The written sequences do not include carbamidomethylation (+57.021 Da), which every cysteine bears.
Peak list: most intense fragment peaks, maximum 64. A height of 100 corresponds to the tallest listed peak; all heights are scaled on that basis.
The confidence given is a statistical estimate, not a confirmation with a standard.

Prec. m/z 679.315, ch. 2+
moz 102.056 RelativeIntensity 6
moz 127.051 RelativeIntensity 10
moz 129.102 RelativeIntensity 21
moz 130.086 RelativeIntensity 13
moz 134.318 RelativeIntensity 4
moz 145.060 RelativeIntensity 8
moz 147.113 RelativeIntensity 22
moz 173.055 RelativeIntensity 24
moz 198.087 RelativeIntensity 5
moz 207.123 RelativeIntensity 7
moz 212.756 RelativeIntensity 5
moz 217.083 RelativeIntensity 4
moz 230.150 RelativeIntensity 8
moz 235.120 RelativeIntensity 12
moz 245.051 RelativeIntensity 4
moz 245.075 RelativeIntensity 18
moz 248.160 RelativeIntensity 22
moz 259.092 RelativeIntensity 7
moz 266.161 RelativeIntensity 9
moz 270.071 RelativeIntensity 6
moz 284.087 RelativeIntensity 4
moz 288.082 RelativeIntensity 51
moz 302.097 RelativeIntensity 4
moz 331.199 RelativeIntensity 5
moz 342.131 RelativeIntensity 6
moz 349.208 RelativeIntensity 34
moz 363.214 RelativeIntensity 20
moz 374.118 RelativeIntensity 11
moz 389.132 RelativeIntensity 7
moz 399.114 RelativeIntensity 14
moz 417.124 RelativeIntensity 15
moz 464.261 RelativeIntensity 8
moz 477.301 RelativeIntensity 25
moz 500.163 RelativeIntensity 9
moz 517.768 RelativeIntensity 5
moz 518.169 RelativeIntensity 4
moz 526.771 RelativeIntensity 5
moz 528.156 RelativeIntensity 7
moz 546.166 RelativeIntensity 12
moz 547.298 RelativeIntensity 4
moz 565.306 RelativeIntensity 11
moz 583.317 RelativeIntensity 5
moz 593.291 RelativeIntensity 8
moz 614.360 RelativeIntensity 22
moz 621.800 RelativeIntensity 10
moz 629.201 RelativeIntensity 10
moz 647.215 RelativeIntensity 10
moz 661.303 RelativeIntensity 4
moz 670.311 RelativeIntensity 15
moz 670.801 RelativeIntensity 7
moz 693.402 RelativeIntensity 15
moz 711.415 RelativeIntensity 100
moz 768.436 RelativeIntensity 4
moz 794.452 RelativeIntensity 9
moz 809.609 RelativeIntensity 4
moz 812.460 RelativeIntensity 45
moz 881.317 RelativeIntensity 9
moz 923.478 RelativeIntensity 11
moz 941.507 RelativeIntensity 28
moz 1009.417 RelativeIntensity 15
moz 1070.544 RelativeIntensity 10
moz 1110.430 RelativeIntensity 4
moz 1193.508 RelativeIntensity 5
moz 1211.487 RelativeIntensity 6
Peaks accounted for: y1+ at 147.113, y2+ at 248.160, y3+ at 349.208, y4+ at 477.301, y5+ at 614.360, y6+ at 711.415, y7+ at 812.460, y8+ at 941.507, y9+ at 1070.544, y10++ at 593.291, y11++ at 621.800, b2+ at 173.055, b3+ at 288.082, b4+ at 417.124, b5+ at 546.166, b6+ at 647.215, b8+ at 881.317, b9+ at 1009.417, y1-H2O+ at 129.102, y1-NH3+ at 130.086, y2-H2O+ at 230.150, y3-H2O+ at 331.199, y6-H2O+ at 693.402, y7-H2O+ at 794.452, y9-H2O++ at 526.771, b3-H2O+ at 270.071, b4-H2O+ at 399.114, b5-H2O+ at 528.156, b6-H2O+ at 629.201, b11-H2O+ at 1193.508, a2+ at 145.060, a4+ at 389.132, a5+ at 518.169, parent-H2O++ at 670.311, parent-NH3++ at 670.801, internal PH-CO at 207.123, internal DE-CO at 217.083, internal PH at 235.120, internal DE at 245.075, internal EE at 259.092, internal HK at 266.161, internal GDE-H2O at 284.087, internal GDE at 302.097, internal PHK at 363.214, internal DEE at 374.118, internal TPHK at 464.261, internal PHKTT at 565.306, Imm-E at 102.056
Interpretation: N[Deamidated]GDEETPHKTTK (prob. 99%)
Modified residues: deamidation on N1; Chemical formula: C55H88N16O24; Share of listed intensity explained: 89%; Cleavages seen: 11 of 11; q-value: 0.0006; Source protein: Protein O-mannosyl-transferase TMTC3 (TMTC3, Q6ZXV5); Location: 878-889; Measured neutral mass: 1356.615 Da

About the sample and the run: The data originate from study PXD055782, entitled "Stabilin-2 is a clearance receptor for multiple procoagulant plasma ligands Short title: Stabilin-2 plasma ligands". Derived from Homo sapiens. Sample conditions: material: cultured cells incubated with human plasma; treatment: human plasma and biotin (TurboID proximity labeling); extract: streptavidin pull-down of biotinylated proteins. Peptides were generated by digestion with trypsin. Fragmentation by HCD; spectra measured on Q Exactive.